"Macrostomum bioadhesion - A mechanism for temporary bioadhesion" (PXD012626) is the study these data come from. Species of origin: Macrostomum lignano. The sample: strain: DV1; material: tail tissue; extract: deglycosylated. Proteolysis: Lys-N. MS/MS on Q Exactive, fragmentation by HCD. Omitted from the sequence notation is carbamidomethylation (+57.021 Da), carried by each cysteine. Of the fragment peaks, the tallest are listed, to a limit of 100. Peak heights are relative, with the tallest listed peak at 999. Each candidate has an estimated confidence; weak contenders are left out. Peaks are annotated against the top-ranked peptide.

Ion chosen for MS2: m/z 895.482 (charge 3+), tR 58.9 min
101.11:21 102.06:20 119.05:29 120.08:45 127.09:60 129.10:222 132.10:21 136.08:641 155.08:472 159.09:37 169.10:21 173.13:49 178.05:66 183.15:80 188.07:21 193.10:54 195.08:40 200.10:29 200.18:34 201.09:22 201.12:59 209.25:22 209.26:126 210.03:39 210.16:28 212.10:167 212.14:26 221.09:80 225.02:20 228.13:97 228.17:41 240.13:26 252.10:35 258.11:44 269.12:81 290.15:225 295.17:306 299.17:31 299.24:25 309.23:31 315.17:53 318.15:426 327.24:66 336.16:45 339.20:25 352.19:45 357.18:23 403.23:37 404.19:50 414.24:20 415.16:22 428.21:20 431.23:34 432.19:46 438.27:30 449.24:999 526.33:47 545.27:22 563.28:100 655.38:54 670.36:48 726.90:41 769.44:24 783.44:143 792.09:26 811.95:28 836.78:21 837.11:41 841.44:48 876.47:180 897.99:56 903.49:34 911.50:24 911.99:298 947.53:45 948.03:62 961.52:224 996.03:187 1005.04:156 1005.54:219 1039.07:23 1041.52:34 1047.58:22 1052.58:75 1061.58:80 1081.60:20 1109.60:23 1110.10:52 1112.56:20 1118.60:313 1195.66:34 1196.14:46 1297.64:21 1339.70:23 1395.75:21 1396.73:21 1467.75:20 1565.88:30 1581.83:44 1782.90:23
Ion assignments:
101.11	a1
102.06	immonium E
127.09	internal-PG-CO
132.10	y1
136.08	immonium Y
155.08	internal-PG
173.13	internal-SL-CO
193.10	internal-GY-CO
200.10	internal-QA
200.18	a2
201.09	internal-AE
201.12	internal-SL
210.16	b2-H2O
212.10	internal-NP
221.09	internal-GY
228.13	internal-VQ
228.17	b2
258.11	internal-AEG
269.12	internal-NPG
295.17	y2
299.17	internal-VQA
299.24	a3
309.23	b3-H2O
315.17	internal-SLN
318.15	internal-PGY
327.24	b3
352.19	y3
357.18	internal-GEAV
414.24	internal-VSLN
428.21	internal-VQAE
431.23	y4-H2O
432.19	internal-NPGY
438.27	b4-NH3
449.24	y4
526.33	b5
563.28	y5
655.38	b6
670.36	b13++
726.90	b14++
783.44	b15++
811.95	b16++
841.44	b8
876.47	b17++
911.99	b18++
961.52	b19++
996.03	b20-H2O++
1005.04	b20++
1005.54	b20++ 13C
1041.52	b10
1052.58	b21-H2O++
1061.58	b21++
1109.60	b22-H2O++
1110.10	b22-NH3++
1112.56	b11
1118.60	b22++
1339.70	b13
1565.88	b15
Assignment: KVVQAEGEAEAARLIGEAVSLNPGYL (firm)
Modified residues: none | Molecular formula: C118H194N32O39 | Share of listed intensity explained: 78% | Bonds covered: 20 of 25 | Measured neutral mass: 2683.424 Da | Residues whose order the peaks leave open: K1-V2, Q4-A5, G7-E8, A9-E10, A12-R13